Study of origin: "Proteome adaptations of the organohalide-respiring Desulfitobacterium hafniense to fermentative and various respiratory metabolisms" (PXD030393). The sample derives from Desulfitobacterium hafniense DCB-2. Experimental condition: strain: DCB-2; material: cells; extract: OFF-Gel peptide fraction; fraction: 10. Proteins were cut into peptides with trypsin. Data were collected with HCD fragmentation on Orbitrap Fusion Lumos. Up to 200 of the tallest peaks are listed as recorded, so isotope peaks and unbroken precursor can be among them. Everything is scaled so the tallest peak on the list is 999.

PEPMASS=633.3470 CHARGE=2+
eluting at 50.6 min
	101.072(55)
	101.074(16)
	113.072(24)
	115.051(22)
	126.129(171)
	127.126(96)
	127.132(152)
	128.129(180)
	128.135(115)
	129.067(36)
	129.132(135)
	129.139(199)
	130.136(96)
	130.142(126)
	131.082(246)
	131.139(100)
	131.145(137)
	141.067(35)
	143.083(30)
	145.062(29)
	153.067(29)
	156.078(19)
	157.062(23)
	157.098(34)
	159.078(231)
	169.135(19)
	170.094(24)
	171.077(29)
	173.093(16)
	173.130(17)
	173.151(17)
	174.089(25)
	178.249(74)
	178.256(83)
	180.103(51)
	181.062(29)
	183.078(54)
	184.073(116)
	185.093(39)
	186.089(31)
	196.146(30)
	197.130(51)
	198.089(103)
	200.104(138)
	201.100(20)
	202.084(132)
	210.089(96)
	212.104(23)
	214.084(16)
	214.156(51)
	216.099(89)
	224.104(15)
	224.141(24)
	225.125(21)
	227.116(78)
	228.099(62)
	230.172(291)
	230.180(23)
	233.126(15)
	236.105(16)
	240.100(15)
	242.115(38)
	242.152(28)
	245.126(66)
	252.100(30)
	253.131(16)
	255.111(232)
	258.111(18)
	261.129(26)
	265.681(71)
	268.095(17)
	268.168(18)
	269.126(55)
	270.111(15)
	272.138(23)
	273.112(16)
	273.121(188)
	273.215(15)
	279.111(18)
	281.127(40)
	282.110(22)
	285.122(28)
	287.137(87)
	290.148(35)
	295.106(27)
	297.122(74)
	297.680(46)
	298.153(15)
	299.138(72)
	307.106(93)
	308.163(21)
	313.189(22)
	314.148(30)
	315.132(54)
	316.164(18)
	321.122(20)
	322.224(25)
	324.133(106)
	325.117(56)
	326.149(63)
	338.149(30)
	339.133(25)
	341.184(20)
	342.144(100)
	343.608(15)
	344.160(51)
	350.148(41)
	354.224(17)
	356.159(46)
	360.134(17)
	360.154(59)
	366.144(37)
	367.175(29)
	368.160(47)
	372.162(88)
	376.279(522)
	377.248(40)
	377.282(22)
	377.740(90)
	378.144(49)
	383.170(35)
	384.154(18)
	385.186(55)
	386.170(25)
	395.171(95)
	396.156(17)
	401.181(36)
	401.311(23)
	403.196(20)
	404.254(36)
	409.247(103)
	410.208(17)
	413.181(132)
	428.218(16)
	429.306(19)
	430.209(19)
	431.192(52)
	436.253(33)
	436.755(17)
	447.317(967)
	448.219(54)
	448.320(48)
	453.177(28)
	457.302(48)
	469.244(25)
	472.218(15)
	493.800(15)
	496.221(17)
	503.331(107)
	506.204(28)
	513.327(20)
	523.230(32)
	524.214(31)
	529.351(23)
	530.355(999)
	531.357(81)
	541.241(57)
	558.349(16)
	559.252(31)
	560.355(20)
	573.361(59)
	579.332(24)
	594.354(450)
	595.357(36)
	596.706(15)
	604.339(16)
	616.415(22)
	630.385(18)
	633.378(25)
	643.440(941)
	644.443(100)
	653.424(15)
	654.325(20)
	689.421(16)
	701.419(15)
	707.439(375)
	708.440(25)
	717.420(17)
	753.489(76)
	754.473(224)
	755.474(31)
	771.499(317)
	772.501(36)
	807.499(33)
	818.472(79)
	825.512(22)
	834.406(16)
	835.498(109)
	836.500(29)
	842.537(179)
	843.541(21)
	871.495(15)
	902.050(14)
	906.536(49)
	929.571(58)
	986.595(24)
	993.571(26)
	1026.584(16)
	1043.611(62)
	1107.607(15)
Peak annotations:
m/z 376.279: y1 +K[+229.1629]
m/z 447.317: y2 +A
m/z 594.354: y3 +M[+15.9949]
m/z 707.439: y4 +L
m/z 835.498: y5 +Q
m/z 906.536: y6 +A
m/z 993.571: y7 +S
m/z 1107.607: y9 +GG
m/z 159.078: b2 +SA
m/z 216.099: b3 +G
m/z 273.121: b4 +G
m/z 360.154: b5 +S
m/z 431.192: b6 +A
m/z 559.252: b7 +Q
m/z 429.306: y2-H2O
m/z 530.355: y3-CH4SO
m/z 643.440: y4-CH4SO
m/z 771.499: y5-CH4SO
m/z 818.472: y5-NH3
m/z 842.537: y6-CH4SO
m/z 929.571: y7-CH4SO
m/z 986.595: y8-CH4SO
m/z 1043.611: y9-CH4SO
m/z 141.067: b2-H2O
m/z 198.089: b3-H2O
m/z 255.111: b4-H2O
m/z 342.144: b5-H2O
m/z 413.181: b6-H2O
m/z 541.241: b7-H2O
m/z 654.325: b8-H2O
m/z 245.126: a4
m/z 403.196: a6
m/z 184.073: int. GGS-H2O
m/z 186.089: int. AGG
m/z 202.084: int. GGS
m/z 269.126: int. SAQ-H2O
m/z 287.137: int. SAQ
m/z 313.189: int. AQL
m/z 344.160: int. GSAQ
m/z 101.072: imm. Q
m/z 230.172: cleaved tag
m/z 126.129: reporter ion
m/z 127.126: reporter ion
m/z 127.132: reporter ion
m/z 128.129: reporter ion
m/z 128.135: reporter ion
m/z 129.132: reporter ion
m/z 129.139: reporter ion
m/z 130.136: reporter ion
m/z 130.142: reporter ion
m/z 131.139: reporter ion
m/z 131.145: reporter ion
m/z 377.282: y1 13C
m/z 448.320: y2 13C
m/z 531.357: y3-CH4SO 13C
m/z 595.357: y3 13C
m/z 644.443: y4-CH4SO 13C
m/z 708.440: y4 13C
m/z 772.501: y5-CH4SO 13C
m/z 836.500: y5 13C
m/z 843.541: y6-CH4SO 13C
Interpretation: SAGGSAQLM[+15.9949]AK[+229.1629]
Confidence: 0.99
Other contenders: none
PTMs: oxidation on M9 and a TMT 6/10/11-plex tag on K11 | Formula: C49[13C]4H93N14[15N]O18S | Mass error: +11.5 ppm | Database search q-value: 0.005 | Taxon: Desulfitobacterium hafniense